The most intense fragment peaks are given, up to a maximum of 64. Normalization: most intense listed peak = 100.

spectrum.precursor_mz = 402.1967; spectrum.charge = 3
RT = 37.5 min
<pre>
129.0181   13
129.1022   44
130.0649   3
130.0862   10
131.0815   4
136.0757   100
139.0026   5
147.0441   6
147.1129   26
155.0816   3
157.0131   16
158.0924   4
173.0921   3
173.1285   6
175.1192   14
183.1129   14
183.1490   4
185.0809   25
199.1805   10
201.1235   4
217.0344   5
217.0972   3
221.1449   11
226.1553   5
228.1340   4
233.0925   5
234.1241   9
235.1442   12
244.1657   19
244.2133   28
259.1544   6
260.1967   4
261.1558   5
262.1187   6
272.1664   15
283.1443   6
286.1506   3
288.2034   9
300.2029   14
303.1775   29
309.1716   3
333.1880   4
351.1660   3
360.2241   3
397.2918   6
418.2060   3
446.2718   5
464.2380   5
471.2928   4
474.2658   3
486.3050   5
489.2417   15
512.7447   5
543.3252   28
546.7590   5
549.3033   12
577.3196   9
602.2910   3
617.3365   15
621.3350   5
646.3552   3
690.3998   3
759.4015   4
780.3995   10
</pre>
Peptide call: YNFYKADQR, probability 0.99
Chemical formula: C55H77N15O16 | Precursor error: +0.8 ppm | Bond coverage: 7 of 8 | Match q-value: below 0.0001 | Measured neutral mass: 1203.568 Da | Order not fixed by the main ion series: Y1-N2
Annotation: 136.0757: imm Y | 303.1775: y2+ | 489.2417: y4+ | 617.3365: y5+ | 175.1192: y1+ | 780.3995: y6+ | 512.7447: y8-NH3++ | 464.2380: y7++ | 158.0924: y1-NH3+ | 286.1506: y2-NH3+ | 309.1716: y5++ | 418.2060: y3+

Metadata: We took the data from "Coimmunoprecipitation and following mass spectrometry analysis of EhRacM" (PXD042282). The analysed material came from Entamoeba histolytica HM-1:IMSS. Conditions of this sample: strain: HM-1:IMSS; material: trophozoites; genotype: HA-EhRacM overexpression; treatment: DSP crosslinking; medium: BIS medium; extract: anti-HA co-immunoprecipitation eluate. Enzyme: trypsin. The measurements were made on Orbitrap Fusion Lumos.